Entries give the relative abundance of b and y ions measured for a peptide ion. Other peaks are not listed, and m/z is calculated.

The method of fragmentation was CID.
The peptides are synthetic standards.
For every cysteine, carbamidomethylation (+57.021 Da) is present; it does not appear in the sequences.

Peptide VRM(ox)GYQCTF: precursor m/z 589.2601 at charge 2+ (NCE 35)
256.1768,7.4 [b2]  267.1339,13.6 [y2]  312.1521,0.1 [b5 2+]  376.1814,2.2 [b6 2+]  403.2122,2.7 [b3]  427.1646,21.6 [y3]  456.1967,5.0 [b7 2+]  460.2337,6.6 [b4]
506.7206,100.0 [b8 2+]  555.2231,10.1 [y4]  623.2970,19.7 [b5]  718.2865,1.8 [y5]  751.3556,42.8 [b6]  775.3079,1.9 [y6]  911.3862,26.6 [b7]  922.3433,14.9 [y7]
1012.4339,6.3 [b8]  1078.4445,0.7 [y8]

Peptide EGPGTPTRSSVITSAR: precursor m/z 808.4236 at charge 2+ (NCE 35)
246.1561,0.1 [y2]  284.1241,0.1 [b3]  333.1881,0.6 [y3]  341.1456,0.2 [b4]  410.7298,0.1 [y8 2+]  434.2358,1.4 [y4]  442.1932,0.6 [b5]  442.2170,0.6 [b9 2+]
488.7803,0.3 [y9 2+]  535.2673,0.4 [b11 2+]  539.2460,0.2 [b6]  539.3042,0.2 [y10 2+]  547.3198,1.7 [y5]  587.8306,2.7 [y11 2+]  638.3544,1.1 [y12 2+]  640.2937,0.2 [b7]
642.3331,0.2 [b13 2+]  646.3882,1.1 [y6]  666.8651,1.2 [y13 2+]  685.8492,0.2 [b14 2+]  715.3915,3.0 [y14 2+]  733.4203,3.4 [y7]  743.9023,100.0 [y15 2+]  796.3948,1.2 [b8]
820.4523,4.2 [y8]  883.4268,0.6 [b9]  970.4589,0.6 [b10]  976.5534,0.1 [y9]  1069.5272,2.0 [b11]  1077.6011,0.1 [y10]  1174.6538,0.2 [y11]  1182.6113,3.2 [b12]
1283.6591,1.0 [b13]  1332.7230,0.1 [y13]  1370.6910,0.9 [b14]  1441.7281,4.0 [b15]

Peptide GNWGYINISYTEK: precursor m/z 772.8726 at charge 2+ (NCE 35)
276.1554,2.0 [y2]  358.1510,6.0 [b3]  377.2031,15.5 [y3]  415.1725,7.7 [b4]  540.2664,31.6 [y4]  565.7900,0.4 [y9 2+]  578.2358,20.3 [b5]  594.3008,0.3 [y10 2+]
627.2985,77.5 [y5]  687.3405,100.0 [y11 2+]  691.3198,18.4 [b6]  740.3825,19.4 [y6]  744.3619,3.3 [y12 2+]  805.3628,4.5 [b7]  854.4254,80.9 [y7]  918.4468,20.7 [b8]
967.5095,82.7 [y8]  1005.4789,12.6 [b9]  1130.5729,33.4 [y9]  1168.5422,9.1 [b10]  1187.5942,52.8 [y10]  1269.5898,3.1 [b11]  1373.6736,2.7 [y11]  1398.6324,3.7 [b12]

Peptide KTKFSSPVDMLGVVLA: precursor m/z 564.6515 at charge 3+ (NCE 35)
203.1390,3.7 [y2]  230.1499,0.1 [b2]  253.1603,0.1 [b4 2+]  296.6763,0.1 [b5 2+]  302.2074,1.4 [y3]  340.1923,0.1 [b6 2+]  358.2449,0.1 [b3]  401.2758,0.2 [y4]
438.2529,0.4 [b8 2+]  458.2973,0.4 [y5]  571.3813,0.1 [y6]  592.3453,0.1 [b5]  617.8287,1.0 [b11 2+]  646.3394,0.9 [b12 2+]  679.3774,0.2 [b6]  695.8736,10.2 [b13 2+]
702.4219,0.1 [y7]  731.9023,0.5 [y14 2+]  745.4078,100.0 [b14 2+]  776.4301,0.1 [b7]  782.4262,0.1 [y15 2+]  801.9498,31.6 [b15 2+]  817.4488,0.2 [y8]  875.4985,0.1 [b8]
916.5172,0.1 [y9]  990.5255,0.1 [b9]  1013.5700,0.1 [y10]  1121.5659,0.1 [b10]  1234.6500,0.1 [b11]  1390.7399,0.1 [b13]

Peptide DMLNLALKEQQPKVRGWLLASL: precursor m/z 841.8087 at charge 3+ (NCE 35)
247.0747,5.3 [b2]  290.1711,1.6 [y3]  360.1588,5.4 [b3]  403.2551,1.3 [y4]  450.2546,0.5 [b8 2+]  458.2742,0.4 [y8 2+]  474.2017,8.2 [b4]  516.3392,1.8 [y5]
578.8052,3.6 [b10 2+]  587.2858,17.3 [b5]  620.3823,14.4 [y11 2+]  642.8345,5.3 [b11 2+]  658.3229,8.8 [b6]  684.4115,4.9 [y12 2+]  748.4408,17.2 [y13 2+]  755.4083,4.5 [b13 2+]
771.4069,10.2 [b7]  804.9425,28.4 [b14 2+]  812.9621,11.8 [y14 2+]  877.0096,33.8 [y15 2+]  882.9931,9.7 [b15 2+]  899.5019,2.5 [b8]  911.5038,2.4 [b16 2+]  915.5411,7.4 [y8]
933.5516,46.4 [y16 2+]  969.0702,100.0 [y17 2+]  1004.5435,9.3 [b17 2+]  1014.6095,5.9 [y9]  1025.6122,41.4 [y18 2+]  1028.5444,14.5 [b9]  1061.0854,33.7 [b18 2+]  1082.6337,67.3 [y19 2+]
1117.6276,52.4 [b19 2+]  1139.1757,38.8 [y20 2+]  1142.7045,2.2 [y10]  1153.1461,87.8 [b20 2+]  1156.6030,7.4 [b10]  1196.6621,15.7 [b21 2+]  1204.6959,0.8 [y21 2+]  1239.7572,16.7 [y11]
1284.6616,9.8 [b11]  1367.8158,1.6 [y12]  1381.7144,0.1 [b12]  1495.8744,1.4 [y13]  1509.8093,0.1 [b13]  1608.8778,0.1 [b14]  1624.9170,0.5 [y14]  1753.0120,0.1 [y15]
1822.0004,0.1 [b16]

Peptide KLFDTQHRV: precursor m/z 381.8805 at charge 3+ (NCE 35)
118.0863,0.1 [y1]  195.1310,0.5 [b3 2+]  206.1268,4.8 [y3 2+]  242.1863,1.2 [b2]  252.6445,0.1 [b4 2+]  270.1561,1.2 [y4 2+]  274.1874,5.3 [y2]  303.1683,1.9 [b5 2+]
320.6799,63.4 [y5 2+]  367.1976,2.8 [b6 2+]  378.1934,0.1 [y6 2+]  389.2547,0.8 [b3]  411.2463,32.5 [y3]  435.7271,1.5 [b7 2+]  451.7276,55.2 [y7 2+]  504.2816,13.5 [b4]
508.2696,100.0 [y8 2+]  539.3049,3.0 [y4]  605.3293,4.7 [b5]  640.3525,1.4 [y5]  733.3879,0.6 [b6]  755.3795,2.4 [y6]  870.4468,0.1 [b7]  902.4479,0.2 [y7]

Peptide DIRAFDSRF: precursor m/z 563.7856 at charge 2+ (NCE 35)
166.0863,0.5 [y1]  229.1183,0.3 [b2]  322.1874,0.3 [y2]  336.1610,0.1 [y5 2+]  385.2194,1.4 [b3]  403.1956,0.2 [b7 2+]  409.2194,76.8 [y3]  449.7301,1.7 [y7 2+]
456.2565,0.2 [b4]  481.2462,3.2 [b8 2+]  506.2722,100.0 [y8 2+]  524.2463,1.4 [y4]  603.3250,15.8 [b5]  671.3148,0.8 [y5]  718.3519,63.1 [b6]  742.3519,2.3 [y6]
805.3839,1.0 [b7]  898.4530,0.1 [y7]  961.4850,0.2 [b8]

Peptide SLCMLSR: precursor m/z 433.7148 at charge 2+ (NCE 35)
175.1190,2.2 [y1]  201.1234,22.9 [b2]  262.1510,14.1 [y2]  333.6567,65.6 [y5 2+]  361.1540,11.5 [b3]  375.2350,12.6 [y3]  390.1988,2.9 [y6 2+]  492.1945,3.5 [b4]
506.2755,30.6 [y4]  605.2786,5.7 [b5]  666.3062,100.0 [y5]  692.3106,1.5 [b6]  779.3903,0.2 [y6]

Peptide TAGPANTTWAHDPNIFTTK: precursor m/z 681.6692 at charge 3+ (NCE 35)
230.1135,4.6 [b3]  248.1605,0.6 [y2]  327.1663,0.7 [b4]  349.2082,1.1 [y3]  362.2054,0.4 [y6 2+]  398.2034,1.6 [b5]  410.7318,3.7 [y7 2+]  496.2766,3.2 [y4]
512.2463,1.5 [b6]  536.7747,9.5 [y9 2+]  554.7621,2.0 [b11 2+]  572.2933,4.9 [y10 2+]  609.3607,1.4 [y5]  612.2756,11.2 [b12 2+]  665.3329,10.8 [y11 2+]  714.3417,1.1 [b8]
715.8568,18.8 [y12 2+]  717.8235,0.8 [b14 2+]  723.4036,0.3 [y6]  766.3806,30.2 [y13 2+]  774.3655,2.5 [b15 2+]  820.4564,25.3 [y7]  823.4021,41.5 [y14 2+]  847.8997,0.8 [b16 2+]
858.9207,24.8 [y15 2+]  898.4235,6.1 [b17 2+]  900.4210,2.6 [b9]  907.4470,100.0 [y16 2+]  1072.5422,3.5 [y9]  1108.5171,0.6 [b11]  1143.5793,1.3 [y10]  1329.6586,0.5 [y11]
1531.7540,0.2 [y13]

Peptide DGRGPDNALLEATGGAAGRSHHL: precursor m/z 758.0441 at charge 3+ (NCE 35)
242.1192,1.9 [b5 2+]  247.1295,0.4 [y4 2+]  269.1608,12.8 [y2]  325.1801,0.9 [y5 2+]  329.1568,2.1 [b3]  353.6908,2.8 [y6 2+]  386.1783,2.7 [b4]  389.2094,2.0 [y7 2+]
392.1726,2.1 [b8 2+]  406.2197,1.9 [y3]  448.7147,3.2 [b9 2+]  453.2386,5.0 [y9 2+]  481.7494,9.0 [y10 2+]  483.2310,5.1 [b5]  493.2518,3.0 [y4]  505.2567,5.0 [b10 2+]
532.2732,7.5 [y11 2+]  567.7917,7.5 [y12 2+]  569.7780,6.4 [b11 2+]  598.2579,16.1 [b6]  605.2966,8.3 [b12 2+]  632.3130,6.4 [y13 2+]  649.3528,12.7 [y5]  655.8204,15.9 [b13 2+]
684.3311,27.1 [b14 2+]  706.3743,23.6 [y6]  712.3009,10.2 [b7]  712.8419,10.2 [b15 2+]  777.4114,14.6 [y7]  783.3380,9.9 [b8]  812.3897,5.9 [b18 2+]  837.9371,21.8 [y17 2+]
848.4485,5.0 [y8]  890.4402,12.0 [b19 2+]  895.4506,2.9 [y18 2+]  896.4221,14.5 [b9]  905.4700,13.3 [y9]  933.9563,10.8 [b20 2+]  962.4915,27.5 [y10]  972.4877,11.7 [y20 2+]
1002.4857,100.0 [b21 2+]  1009.5061,21.0 [b10]  1063.5392,13.2 [y11]  1071.0151,7.2 [b22 2+]  1134.5763,6.7 [y12]  1138.5487,7.9 [b11]  1209.5858,4.2 [b12]  1263.6189,3.0 [y13]
1310.6335,2.1 [b13]  1367.6550,1.0 [b14]  1376.7029,0.2 [y14]  1424.6764,0.5 [b15]  1489.7870,0.4 [y15]  1495.7135,0.4 [b16]  1566.7507,0.3 [b17]  1623.7721,0.2 [b18]

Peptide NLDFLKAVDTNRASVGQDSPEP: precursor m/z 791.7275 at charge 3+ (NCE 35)
228.1343,0.3 [b2]  245.1132,0.7 [y2]  342.1660,4.4 [y3]  343.1612,1.2 [b3]  429.1980,2.6 [y4]  451.2607,0.1 [b8 2+]  490.2296,0.3 [b4]  508.7742,0.3 [b9 2+]
544.2249,1.1 [y5]  559.2980,0.2 [b10 2+]  571.7755,0.1 [y11 2+]  603.3137,0.9 [b5]  616.3195,0.3 [b11 2+]  628.7969,0.4 [y12 2+]  672.2835,2.4 [y6]  679.3207,2.0 [y13 2+]
694.3701,1.9 [b12 2+]  729.3050,9.3 [y7]  731.4086,1.3 [b6]  736.8342,1.5 [y14 2+]  773.4046,6.1 [b14 2+]  802.4457,0.3 [b7]  821.8870,1.0 [y16 2+]  822.9388,18.9 [b15 2+]
828.3734,2.3 [y8]  851.4496,2.1 [b16 2+]  885.9345,0.7 [y17 2+]  901.5142,1.1 [b8]  915.4054,10.0 [y9]  915.4789,10.0 [b17 2+]  942.4765,0.5 [y18 2+]  972.9923,14.1 [b18 2+]
986.4425,1.1 [y10]  1016.5084,55.9 [b19 2+]  1016.5411,55.9 [b9]  1065.0347,12.2 [b20 2+]  1073.5242,6.1 [y20 2+]  1117.5887,0.2 [b10]  1129.5560,100.0 [b21 2+]  1130.0662,100.0 [y21 2+]
1142.5437,0.1 [y11]  1231.6317,0.1 [b11]  1256.5865,0.1 [y12]  1357.6343,0.1 [y13]  1472.6611,0.1 [y14]  1644.8704,0.1 [b15]